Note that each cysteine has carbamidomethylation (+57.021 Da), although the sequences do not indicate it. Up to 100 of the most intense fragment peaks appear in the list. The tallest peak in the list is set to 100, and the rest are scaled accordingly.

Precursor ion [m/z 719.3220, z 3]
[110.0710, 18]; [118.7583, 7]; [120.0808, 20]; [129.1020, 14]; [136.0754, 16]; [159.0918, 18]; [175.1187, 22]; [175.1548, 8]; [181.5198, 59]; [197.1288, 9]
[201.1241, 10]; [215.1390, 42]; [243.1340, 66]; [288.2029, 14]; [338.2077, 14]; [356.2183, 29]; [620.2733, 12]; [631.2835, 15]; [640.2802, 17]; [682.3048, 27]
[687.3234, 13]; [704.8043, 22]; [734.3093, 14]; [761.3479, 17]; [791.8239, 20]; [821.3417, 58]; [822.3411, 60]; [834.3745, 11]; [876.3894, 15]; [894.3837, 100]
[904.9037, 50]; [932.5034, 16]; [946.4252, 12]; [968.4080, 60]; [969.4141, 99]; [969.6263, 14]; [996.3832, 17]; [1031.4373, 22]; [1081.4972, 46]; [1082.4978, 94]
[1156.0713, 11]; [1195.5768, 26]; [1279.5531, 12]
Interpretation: LSM[Oxidation]GTELEFTHPDMSSAMR
Match probability: 0.99
Other candidates: none
Molecular formula: C89H142N24O32S3
Theoretical neutral mass: 2154.9384 Da
Precursor mass error: +2.7 ppm
Intensity explained: 37%
Cleavages seen: 10 of 18
Observed mass: 2154.944 Da
Peak assignments:
y(8)	894.3837
y(17)-H2O++	969.4141
y(16)++	904.9037
y(6)	682.3048
y(1)	175.1187
y(12)++	704.8043
y(9)	1031.4373
immonium F	120.0808
immonium H	110.0710
y(11)++	640.2802
y(13)++	761.3479
y(15)++	876.3894
y(11)-H2O++	631.2835
y(11)	1279.5531
b(2)	201.1241

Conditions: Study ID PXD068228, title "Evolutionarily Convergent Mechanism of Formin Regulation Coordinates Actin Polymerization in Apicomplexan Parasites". Taxon: Toxoplasma gondii ME49. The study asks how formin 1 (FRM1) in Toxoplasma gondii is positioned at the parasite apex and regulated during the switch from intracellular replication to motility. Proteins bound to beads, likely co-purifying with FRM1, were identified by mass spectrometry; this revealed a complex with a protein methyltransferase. Experimental condition: strain: ME49; extract: in-gel tryptic digest. The proteins were cleaved with trypsin. The data come from Orbitrap Eclipse.